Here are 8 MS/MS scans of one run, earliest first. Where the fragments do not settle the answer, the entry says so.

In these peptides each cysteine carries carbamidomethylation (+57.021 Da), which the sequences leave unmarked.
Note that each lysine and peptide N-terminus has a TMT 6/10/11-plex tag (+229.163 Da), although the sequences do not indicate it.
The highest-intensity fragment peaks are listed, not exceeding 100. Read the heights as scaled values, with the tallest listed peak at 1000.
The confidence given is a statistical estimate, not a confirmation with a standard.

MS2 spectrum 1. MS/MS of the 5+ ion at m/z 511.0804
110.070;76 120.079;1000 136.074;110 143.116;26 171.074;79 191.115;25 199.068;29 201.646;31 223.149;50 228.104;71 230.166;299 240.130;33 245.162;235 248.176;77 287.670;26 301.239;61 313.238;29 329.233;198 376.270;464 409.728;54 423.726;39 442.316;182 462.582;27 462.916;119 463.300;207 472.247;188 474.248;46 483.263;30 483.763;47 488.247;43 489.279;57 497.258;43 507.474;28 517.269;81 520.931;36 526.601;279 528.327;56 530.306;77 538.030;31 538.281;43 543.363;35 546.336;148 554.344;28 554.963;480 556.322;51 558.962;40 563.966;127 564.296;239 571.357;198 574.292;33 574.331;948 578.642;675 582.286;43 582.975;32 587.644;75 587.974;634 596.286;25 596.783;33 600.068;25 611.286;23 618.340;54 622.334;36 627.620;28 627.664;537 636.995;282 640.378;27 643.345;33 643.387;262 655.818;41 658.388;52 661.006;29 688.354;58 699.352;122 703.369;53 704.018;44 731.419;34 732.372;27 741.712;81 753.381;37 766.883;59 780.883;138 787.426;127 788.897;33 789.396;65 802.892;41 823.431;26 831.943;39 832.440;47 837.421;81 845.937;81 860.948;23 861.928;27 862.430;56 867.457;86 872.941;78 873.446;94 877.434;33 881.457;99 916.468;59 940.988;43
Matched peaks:
120.079 imm. F
136.074 imm. Y
171.074 int(T(-18.01)S)
223.149 y2-H2O++
230.166 intact tag
301.239 a1
329.233 b1
376.270 y1
442.316 b2
463.300 y2
472.247 b10+++
507.474 precursor-H2O^5
526.601 b11+++
528.327 y3-H2O
543.363 a3
546.336 y3
564.296 b12+++
571.357 b3
587.974 b13+++
636.995 b14+++
640.378 b4-H2O
643.345 b9++
643.387 y4
658.388 b4
661.006 y15+++
699.352 b10-NH3++
703.369 y10-NH3++
704.018 y16+++
741.712 y17+++
780.883 b11-NH3++
787.426 b5
789.396 b11++
837.421 b12-NH3++
845.937 b12++
872.941 b13-NH3++
873.446 b13-NH3++ 13C
881.457 b13++
916.468 b6
Putative peptide: VLESEEGRREYLAFPT(-18.01)SK
P(correct): 85%
Theoretical neutral mass: 2550.3848 Da
Cleavages seen: 15 of 17
Precursor neutral mass: 2550.366 Da
Order not shown by the fragments: G7-R9

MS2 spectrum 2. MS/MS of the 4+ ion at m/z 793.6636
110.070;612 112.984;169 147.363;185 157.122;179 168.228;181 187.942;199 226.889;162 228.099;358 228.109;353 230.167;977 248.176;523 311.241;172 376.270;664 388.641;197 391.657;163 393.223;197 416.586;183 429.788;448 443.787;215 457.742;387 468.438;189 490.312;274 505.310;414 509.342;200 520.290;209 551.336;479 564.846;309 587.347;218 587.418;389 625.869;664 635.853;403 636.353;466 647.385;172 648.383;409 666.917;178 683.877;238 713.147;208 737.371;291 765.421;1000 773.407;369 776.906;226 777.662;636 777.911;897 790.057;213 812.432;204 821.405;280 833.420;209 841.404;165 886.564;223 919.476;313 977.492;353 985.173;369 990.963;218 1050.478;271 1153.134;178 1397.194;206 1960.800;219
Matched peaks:
230.167 intact tag
376.270 y1
443.787 b4++
505.310 y2
587.418 b1
625.869 y6++
765.421 y4
777.662 precursor-CH4SO++++
777.911 precursor-CH4SO++++ 13C
886.564 b4
919.476 y12++
Putative peptide: KLGEM(+15.99)WN(+0.98)NTAADDKQPYEK
P(correct): 45%
Next best: KLGEM(+15.99)WNNTAADDKQ(+0.98)PYEK (prob. 20%); KLGEM(+15.99)WNN(+0.98)TAADDKQPYEK (prob. 5%)
Precursor neutral mass: 3170.625 Da

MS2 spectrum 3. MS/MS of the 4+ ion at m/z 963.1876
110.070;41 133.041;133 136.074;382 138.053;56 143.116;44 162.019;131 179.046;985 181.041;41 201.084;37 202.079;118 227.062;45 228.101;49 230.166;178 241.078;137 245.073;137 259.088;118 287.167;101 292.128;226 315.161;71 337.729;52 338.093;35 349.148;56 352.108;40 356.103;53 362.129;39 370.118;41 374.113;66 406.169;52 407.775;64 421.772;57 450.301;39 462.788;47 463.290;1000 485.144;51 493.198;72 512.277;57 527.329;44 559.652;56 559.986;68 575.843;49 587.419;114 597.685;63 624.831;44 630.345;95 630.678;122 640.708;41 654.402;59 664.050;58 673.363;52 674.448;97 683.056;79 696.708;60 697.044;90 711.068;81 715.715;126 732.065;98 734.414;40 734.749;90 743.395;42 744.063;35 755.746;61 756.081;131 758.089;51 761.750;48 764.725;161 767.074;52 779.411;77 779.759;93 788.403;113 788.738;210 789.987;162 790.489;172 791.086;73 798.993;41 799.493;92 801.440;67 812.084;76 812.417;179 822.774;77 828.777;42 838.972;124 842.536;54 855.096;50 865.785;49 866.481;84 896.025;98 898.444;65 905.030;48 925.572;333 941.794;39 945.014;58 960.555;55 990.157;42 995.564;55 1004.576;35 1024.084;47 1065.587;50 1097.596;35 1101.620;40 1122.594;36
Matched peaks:
133.041 imm. C(cam)
136.074 imm. Y
179.046 y1
201.084 int(AE)
202.079 int(SGG)
227.062 int(ED-H2O)
230.166 intact tag
241.078 int(EE-H2O)
245.073 int(ED)
259.088 int(EE)
292.128 y2
315.161 int(SGGL)
337.729 b2++
349.148 y3
356.103 int(EED-H2O)
374.113 int(EED)
406.169 y4
421.772 b4++
463.290 b5-H3PO4++
493.198 y5
512.277 b5++
559.652 b9+++
559.986 b9+++ 13C
575.843 b7-H3PO4++
587.419 b1
624.831 b7++
630.345 b11+++
630.678 b11+++ 13C
654.402 int(PQAK)
674.448 b2
696.708 b14+++
697.044 b14+++ 13C
715.715 b15+++
764.725 b16+++
788.403 b17+++
788.738 b17+++ 13C
789.987 b9-H3PO4++
790.489 b9-H3PO4++ 13C
812.084 b18+++
812.417 b18+++ 13C
838.972 b9++
842.536 b4
855.096 b19+++
866.481 int(PQAKPD)
896.025 b11-H3PO4++
925.572 b5-H3PO4
945.014 b11++
995.564 b14-H3PO4++
1024.084 b15-H3PO4++
1097.596 b16-H3PO4++
Putative peptide: KSPAT(+79.97)PQAKPDGAAGM(+15.99)AAEEEEDEYSGGLC
P(correct): 99%
Theoretical neutral mass: 3848.7731 Da
Cleavages seen: 18 of 29
Precursor neutral mass: 3848.721 Da
Order not shown by the fragments: P3-A4, P6-Q7, A8-K9, P10-D11, G12-A14, E20-Y25

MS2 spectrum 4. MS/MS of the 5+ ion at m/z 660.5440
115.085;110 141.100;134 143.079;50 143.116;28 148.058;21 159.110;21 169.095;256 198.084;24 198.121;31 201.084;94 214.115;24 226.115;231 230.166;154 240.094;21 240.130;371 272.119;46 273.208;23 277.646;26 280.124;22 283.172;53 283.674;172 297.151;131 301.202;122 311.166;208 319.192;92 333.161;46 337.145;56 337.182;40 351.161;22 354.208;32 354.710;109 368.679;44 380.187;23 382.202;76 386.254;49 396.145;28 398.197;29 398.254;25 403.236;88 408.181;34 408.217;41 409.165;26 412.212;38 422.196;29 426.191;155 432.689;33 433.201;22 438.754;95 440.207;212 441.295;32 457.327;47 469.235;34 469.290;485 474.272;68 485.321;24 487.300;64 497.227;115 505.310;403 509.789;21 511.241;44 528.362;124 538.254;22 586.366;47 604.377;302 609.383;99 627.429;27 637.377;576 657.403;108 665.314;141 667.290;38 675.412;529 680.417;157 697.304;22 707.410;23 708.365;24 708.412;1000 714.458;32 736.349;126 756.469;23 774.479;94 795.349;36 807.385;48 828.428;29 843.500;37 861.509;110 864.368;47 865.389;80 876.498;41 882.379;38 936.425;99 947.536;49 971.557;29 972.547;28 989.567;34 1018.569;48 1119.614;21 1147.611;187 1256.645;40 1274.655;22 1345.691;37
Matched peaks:
115.085 int(AA-CO)
141.100 int(PA-CO)
143.079 int(AA)
148.058 y1
169.095 int(PA)
198.121 int(PQ-CO)
201.084 int(AE)
214.115 int(AAA)
226.115 int(PQ)
230.166 intact tag
240.130 int(APA)
272.119 int(AAE)
273.208 a1
297.151 int(PQA)
301.202 b1
311.166 int(APAA)
337.182 int(PAPA)
382.202 int(PAAAA)
398.254 b2
408.217 int(PAPAA)
426.191 int(AEPQ)
440.207 int(PAAAE)
441.295 a3
457.327 int(VK)
469.290 b3
487.300 y2-H2O
497.227 int(PQAEA)
505.310 y2
528.362 int(AVK)
586.366 y3-H2O
604.377 y3
609.383 a5
627.429 int(VAVK)
637.377 b5
657.403 y4-H2O
675.412 y4
680.417 a6
708.412 b6
756.469 y5-H2O
774.479 y5
828.428 y15++
843.500 y6-H2O
861.509 y6
876.498 b8
947.536 b9
971.557 y7-H2O
972.547 y7-NH3
989.567 y7
1018.569 b10
1119.614 a11
1147.611 b11
1256.645 y10-H2O
1274.655 y10
1345.691 y11
Putative peptide: APAPAAPAAAEPQAEAPAAAAS(-18.01)SEQSVAVKE
P(correct): 40%
Next best: APAPAAPAAAEPQAEAPAAAASS(-18.01)EQSVAVKE (prob. 40%); APAPAAPAAAEPQAEAPAAAASSE(-18.01)QSVAVKE (prob. 10%)
Precursor neutral mass: 3297.684 Da

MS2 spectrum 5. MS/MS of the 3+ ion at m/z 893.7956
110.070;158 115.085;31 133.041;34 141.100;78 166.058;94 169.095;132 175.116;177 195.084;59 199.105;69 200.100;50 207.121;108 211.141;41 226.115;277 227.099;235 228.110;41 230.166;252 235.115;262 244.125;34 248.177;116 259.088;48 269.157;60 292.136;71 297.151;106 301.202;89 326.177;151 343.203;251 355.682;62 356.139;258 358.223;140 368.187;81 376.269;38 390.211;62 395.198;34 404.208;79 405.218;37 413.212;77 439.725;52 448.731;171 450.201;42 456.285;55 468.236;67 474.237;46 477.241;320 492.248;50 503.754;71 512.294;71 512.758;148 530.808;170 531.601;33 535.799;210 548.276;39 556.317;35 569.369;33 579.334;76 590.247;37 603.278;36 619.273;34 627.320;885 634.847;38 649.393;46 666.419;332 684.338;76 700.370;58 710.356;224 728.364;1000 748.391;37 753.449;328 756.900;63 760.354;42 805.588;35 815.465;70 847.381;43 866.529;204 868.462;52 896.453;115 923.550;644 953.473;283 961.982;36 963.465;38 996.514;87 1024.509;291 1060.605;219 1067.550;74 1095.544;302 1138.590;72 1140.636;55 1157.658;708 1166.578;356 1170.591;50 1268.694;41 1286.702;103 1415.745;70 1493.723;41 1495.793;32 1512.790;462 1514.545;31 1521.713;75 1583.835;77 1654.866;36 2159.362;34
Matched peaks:
110.070 imm. H
141.100 int(PA-CO)
169.095 int(PA)
175.116 y1
195.084 int(HG)
199.105 int(TP)
200.100 int(AGA)
207.121 int(PH-CO)
211.141 int(PL)
226.115 int(PAG)
227.099 int(PE)
230.166 intact tag
235.115 int(PH)
259.088 int(EE)
292.136 int(PHG)
297.151 int(PAGA)
301.202 b1
326.177 y3-NH3
343.203 y3
356.139 int(PEE)
358.223 b2
368.187 int(PAGAA)
395.198 int(HGLS)
405.218 int(PHGL)
456.285 y4
492.248 int(PHGLS)
512.294 b4
530.808 y10++
569.369 y5
579.334 y11++
590.247 int(PEEPH)
627.320 b5
634.847 y12-H2O++
649.393 y6-NH3
666.419 y6
700.370 a6
710.356 b6-H2O
728.364 b6
748.391 y14-NH3++
753.449 y7
756.900 y14++
866.529 y8
868.462 a8
896.453 b8
923.550 y9
953.473 b9
963.465 b19++
996.514 a10
1024.509 b10
1060.605 y10
1067.550 a11
1095.544 b11
1138.590 a12
1140.636 y11-NH3
1157.658 y11
1166.578 b12
1268.694 y12-H2O
1286.702 y12
1415.745 y13
1493.723 a15
1512.790 y14
1521.713 b15
1583.835 y15
1654.866 y16
Putative peptide: AGPGDTPAGAAAPEEPHGLSPLLPAR via the M+1 peak
P(correct): 99%
Theoretical neutral mass: 2677.4027 Da
Cleavages seen: 22 of 25
Precursor neutral mass: 2678.365 Da (M+1 peak)
Order not shown by the fragments: P3-G4, P7-A8, P24-A25

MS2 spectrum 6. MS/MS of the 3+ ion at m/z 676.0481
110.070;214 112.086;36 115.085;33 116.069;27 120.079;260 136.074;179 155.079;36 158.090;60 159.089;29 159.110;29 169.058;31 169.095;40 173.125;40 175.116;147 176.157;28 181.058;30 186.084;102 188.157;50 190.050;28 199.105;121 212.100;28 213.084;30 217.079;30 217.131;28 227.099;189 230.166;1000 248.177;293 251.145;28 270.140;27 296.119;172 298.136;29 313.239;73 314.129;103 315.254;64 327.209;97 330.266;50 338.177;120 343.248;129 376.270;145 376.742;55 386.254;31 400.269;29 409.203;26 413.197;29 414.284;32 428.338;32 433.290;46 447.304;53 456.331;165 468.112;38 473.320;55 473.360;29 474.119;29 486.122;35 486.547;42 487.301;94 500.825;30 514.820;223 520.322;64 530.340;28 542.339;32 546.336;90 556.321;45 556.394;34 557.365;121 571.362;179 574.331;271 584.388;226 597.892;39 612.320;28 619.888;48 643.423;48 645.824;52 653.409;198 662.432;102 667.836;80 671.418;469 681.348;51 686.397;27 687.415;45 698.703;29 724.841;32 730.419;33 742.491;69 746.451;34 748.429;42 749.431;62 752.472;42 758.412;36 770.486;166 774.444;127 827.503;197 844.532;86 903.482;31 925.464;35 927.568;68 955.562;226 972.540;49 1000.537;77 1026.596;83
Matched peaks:
230.166 intact tag
296.119 int(PES-H2O)
298.136 int(APE)
314.129 int(PES)
315.254 a1
343.248 b1
376.270 y1
428.338 a2
456.331 b2
487.301 y2
556.321 y3-H2O
556.394 a3
574.331 y3
584.388 b3
643.423 a4
653.409 b4-H2O
671.418 b4
687.415 y4
742.491 a5
752.472 b5-H2O
770.486 b5
774.444 y5
827.503 b6
903.482 y6
927.568 a7
955.562 b7
1000.537 y7
1026.596 b8
Putative peptide: LLQSVGQAPESISE(-18.01)K
P(correct): 55%
Next best: LLQSVGQAPESIS(-18.01)EK (prob. 35%)
Precursor neutral mass: 2025.122 Da

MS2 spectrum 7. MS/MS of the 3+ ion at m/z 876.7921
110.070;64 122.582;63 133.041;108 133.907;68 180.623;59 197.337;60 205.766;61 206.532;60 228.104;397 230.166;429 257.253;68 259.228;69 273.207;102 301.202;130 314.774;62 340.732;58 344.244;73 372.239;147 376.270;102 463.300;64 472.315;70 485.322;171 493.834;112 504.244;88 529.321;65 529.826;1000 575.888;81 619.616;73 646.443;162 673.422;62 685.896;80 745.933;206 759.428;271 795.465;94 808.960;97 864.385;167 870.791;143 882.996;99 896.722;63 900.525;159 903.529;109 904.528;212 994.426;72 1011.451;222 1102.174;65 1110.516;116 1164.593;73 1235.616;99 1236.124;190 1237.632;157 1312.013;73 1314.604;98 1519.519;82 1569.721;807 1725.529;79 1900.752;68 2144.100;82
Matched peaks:
133.041 imm. C(cam)
230.166 intact tag
273.207 a1
301.202 b1
344.244 a2
372.239 b2
472.315 b5++
485.322 b3
504.244 y5
529.826 b6++
685.896 b10++
759.428 b11++
808.960 b12++
864.385 y8
870.791 precursor-NH3+++
994.426 y9-NH3
1011.451 y9
1110.516 y10
1314.604 y12
1569.721 y15
Putative peptide: AALTKDPGTGFVFSCLSGQGR via the M+1 peak
P(correct): 99%
Theoretical neutral mass: 2626.3943 Da
Cleavages seen: 11 of 20
Precursor neutral mass: 2627.354 Da (M+1 peak)
Order not shown by the fragments: T4-K5, P7-T9, S14-L16, S17-R21

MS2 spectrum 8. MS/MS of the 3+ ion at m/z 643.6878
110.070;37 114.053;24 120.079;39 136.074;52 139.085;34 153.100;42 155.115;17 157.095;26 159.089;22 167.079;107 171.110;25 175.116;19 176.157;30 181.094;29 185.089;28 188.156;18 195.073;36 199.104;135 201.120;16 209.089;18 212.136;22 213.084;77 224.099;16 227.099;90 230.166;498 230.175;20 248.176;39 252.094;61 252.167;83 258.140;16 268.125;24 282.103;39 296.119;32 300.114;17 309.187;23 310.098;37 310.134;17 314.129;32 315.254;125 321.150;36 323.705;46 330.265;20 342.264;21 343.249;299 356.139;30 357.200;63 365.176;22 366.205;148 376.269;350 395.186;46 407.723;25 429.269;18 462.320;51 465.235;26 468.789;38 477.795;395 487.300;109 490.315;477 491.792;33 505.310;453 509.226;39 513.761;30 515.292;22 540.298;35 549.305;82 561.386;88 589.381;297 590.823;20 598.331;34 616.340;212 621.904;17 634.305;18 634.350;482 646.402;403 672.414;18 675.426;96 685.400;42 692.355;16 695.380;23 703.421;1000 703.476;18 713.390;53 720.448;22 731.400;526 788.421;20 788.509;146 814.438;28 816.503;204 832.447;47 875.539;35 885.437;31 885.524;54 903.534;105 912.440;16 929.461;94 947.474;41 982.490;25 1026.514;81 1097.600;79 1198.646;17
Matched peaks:
120.079 imm. F
157.095 int(VG)
167.079 int(PD(-18.01)-CO)
171.110 int(GL)
181.094 int(TP-H2O)
185.089 int(SP)
195.073 int(PD(-18.01))
199.104 int(TP)
201.120 int(LS)
209.089 int(PE-H2O)
227.099 int(PE)
230.166 intact tag
258.140 int(GLS)
282.103 int(SPD(-18.01))
296.119 int(PD(-18.01)T)
315.254 a1
343.249 b1
356.139 int(PEE)
357.200 y4-H2O++
366.205 y4++
376.269 y1
395.186 int(LSPD(-18.01))
407.723 y5-H2O++
462.320 a2
465.235 y6++
487.300 y2-H2O
490.315 b2
505.310 y2
513.761 y7++
561.386 a3
589.381 b3
616.340 y3-H2O
634.350 y3
646.402 b4
675.426 a5
703.421 b5
713.390 y4-H2O
731.400 y4
788.509 a6
814.438 y5-H2O
816.503 b6
832.447 y5
875.539 a7
885.524 b7-H2O
903.534 b7
912.440 y6-NH3
929.461 y6
1026.514 y7
1097.600 b9
1198.646 b10
Putative peptide: IFVGGLSPD(-18.01)TPEEK
P(correct): 75%
Precursor neutral mass: 1928.042 Da

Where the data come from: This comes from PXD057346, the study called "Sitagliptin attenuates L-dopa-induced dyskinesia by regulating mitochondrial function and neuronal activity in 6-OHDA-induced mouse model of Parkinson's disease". Species sampled: Mus musculus. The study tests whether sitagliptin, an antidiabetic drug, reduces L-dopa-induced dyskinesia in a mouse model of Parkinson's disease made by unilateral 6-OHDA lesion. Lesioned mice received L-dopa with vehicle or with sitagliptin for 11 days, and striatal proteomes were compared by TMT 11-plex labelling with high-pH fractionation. The sample: run type: fraction series; material: striatum; mixed conditions: vehicle + L-dopa and sitagliptin + L-dopa; fraction: fraction 03. Proteolysis was carried out with trypsin. Tandem mass spectra were obtained on Orbitrap Exploris 240 by means of HCD fragmentation.